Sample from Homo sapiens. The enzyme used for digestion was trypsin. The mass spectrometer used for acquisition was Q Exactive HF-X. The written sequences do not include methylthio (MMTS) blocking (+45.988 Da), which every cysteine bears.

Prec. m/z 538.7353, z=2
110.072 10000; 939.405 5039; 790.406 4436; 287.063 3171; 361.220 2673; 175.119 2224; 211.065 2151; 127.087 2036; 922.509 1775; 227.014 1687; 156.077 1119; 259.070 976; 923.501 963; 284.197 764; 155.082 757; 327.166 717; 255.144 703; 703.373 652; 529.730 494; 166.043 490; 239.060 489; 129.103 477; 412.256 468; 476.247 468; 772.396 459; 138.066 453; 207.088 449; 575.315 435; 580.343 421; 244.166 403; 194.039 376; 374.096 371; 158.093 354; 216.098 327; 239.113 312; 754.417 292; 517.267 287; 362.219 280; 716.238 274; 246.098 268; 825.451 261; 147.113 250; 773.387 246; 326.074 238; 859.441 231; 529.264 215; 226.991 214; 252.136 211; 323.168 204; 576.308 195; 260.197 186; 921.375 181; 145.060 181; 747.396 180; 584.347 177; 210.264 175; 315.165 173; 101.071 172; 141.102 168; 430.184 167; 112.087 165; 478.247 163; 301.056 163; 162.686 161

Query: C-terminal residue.
Arginine (R).

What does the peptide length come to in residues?
9 residues long.

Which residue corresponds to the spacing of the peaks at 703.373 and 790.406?
Between the peaks lies a gap of 87.033, matching serine (S), for which the residue mass is 87.032.

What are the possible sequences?
HCSQVDSVR (99%)

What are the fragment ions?
175.119 is y_1; 361.220 is y_3; 476.247 is y_4; 575.315 is y_5; 703.373 is y_6; 790.406 is y_7; 939.405 is y_8; 287.063 is b_2; 374.096 is b_3; 158.093 is y_1-NH3; 772.396 is y_7-H2O; 259.070 is a_2; 529.730 is parent-H2O++; 216.098 is internal-SQ; 315.165 is internal-SQV; 101.071 is immonium Q; 110.072 is immonium H; 112.087 is immonium R-NH3

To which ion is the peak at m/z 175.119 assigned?
The signal at m/z 175.119 corresponds to y_1, namely the last residue (R), charge 1+.

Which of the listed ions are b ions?
b2 and b3.